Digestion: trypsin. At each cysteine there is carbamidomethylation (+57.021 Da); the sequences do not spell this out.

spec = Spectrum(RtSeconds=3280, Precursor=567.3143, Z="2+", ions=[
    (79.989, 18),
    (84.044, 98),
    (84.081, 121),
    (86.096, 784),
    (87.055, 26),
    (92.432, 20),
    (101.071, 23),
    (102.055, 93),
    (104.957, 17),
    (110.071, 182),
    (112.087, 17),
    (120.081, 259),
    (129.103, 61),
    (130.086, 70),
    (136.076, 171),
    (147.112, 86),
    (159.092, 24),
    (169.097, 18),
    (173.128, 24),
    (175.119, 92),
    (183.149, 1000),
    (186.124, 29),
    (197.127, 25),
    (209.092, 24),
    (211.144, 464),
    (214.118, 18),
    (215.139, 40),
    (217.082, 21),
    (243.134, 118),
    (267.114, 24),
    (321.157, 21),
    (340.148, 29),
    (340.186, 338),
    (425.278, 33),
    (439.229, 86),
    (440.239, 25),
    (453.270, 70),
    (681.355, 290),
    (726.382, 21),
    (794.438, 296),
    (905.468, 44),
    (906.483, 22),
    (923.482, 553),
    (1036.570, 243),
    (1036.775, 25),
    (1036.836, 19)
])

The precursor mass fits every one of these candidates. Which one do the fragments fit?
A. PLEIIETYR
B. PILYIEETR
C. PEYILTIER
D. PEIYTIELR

It is A, PLEIIETYR. Matched b and y ion counts: 9 for A, 4 for B, 2 for C and 4 for D.

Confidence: 99%
Fragment assignments: 84.04 is imm. E-H2O, 86.10 is imm. L/I, 102.06 is imm. E, 112.09 is imm. R-NH3, 136.08 is imm. Y, 175.12 is y1+, 183.15 is a2+, 211.14 is b2+, 215.14 is int(LE-CO), 243.13 is int(LE), 321.16 is y2-NH3+, 340.19 is b3+, 425.28 is a4+, 439.23 is y3+, 453.27 is b4+, 681.36 is y5+, 794.44 is y6+, 905.47 is y7-H2O+, 923.48 is y7+, 1036.57 is y8+